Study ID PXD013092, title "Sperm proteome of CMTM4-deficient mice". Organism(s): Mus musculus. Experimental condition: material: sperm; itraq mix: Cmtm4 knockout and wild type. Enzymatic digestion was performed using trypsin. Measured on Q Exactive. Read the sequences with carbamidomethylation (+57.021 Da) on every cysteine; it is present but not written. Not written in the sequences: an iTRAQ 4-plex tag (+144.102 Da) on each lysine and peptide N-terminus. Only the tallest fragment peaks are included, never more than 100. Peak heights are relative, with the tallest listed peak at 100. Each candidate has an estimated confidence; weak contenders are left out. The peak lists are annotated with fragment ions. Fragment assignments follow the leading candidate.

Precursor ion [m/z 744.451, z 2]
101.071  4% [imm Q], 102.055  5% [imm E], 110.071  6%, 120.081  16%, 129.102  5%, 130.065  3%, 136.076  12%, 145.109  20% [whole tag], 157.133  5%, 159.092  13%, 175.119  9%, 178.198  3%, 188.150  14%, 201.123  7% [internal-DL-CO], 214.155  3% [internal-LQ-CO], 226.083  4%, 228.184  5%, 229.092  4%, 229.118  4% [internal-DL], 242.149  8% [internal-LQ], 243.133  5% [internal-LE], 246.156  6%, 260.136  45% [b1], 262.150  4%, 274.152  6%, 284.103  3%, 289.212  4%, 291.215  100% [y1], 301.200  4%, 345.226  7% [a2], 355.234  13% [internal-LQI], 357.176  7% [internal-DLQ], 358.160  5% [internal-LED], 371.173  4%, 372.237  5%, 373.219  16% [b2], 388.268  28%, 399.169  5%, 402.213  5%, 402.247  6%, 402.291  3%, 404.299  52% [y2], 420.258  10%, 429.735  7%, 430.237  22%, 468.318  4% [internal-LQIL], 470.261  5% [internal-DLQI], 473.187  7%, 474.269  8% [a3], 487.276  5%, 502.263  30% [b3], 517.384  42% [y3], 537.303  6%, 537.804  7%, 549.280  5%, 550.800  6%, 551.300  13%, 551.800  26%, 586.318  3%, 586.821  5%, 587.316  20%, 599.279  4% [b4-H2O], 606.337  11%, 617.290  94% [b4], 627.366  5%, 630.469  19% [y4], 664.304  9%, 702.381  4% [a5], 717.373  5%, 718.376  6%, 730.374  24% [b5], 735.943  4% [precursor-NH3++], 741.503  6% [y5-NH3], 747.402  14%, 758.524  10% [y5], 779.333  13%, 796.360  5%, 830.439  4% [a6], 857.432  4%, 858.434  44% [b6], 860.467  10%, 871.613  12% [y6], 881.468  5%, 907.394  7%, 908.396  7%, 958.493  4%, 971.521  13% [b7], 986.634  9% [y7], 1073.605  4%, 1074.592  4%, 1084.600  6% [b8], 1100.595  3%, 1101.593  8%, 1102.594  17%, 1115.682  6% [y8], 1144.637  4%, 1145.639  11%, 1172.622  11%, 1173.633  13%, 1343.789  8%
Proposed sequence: DLEDLQILIK (high, 99%)
Mods: only the fixed ones
Calculated mass: 1486.8850 Da
Explained intensity: 56%
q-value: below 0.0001
From protein: Aconitate hydratase, mitochondrial (Aco2, Q99KI0)
Location: 578-587
Taxon: Mus musculus
Precursor neutral mass: 1486.887 Da
Order taken from the database: none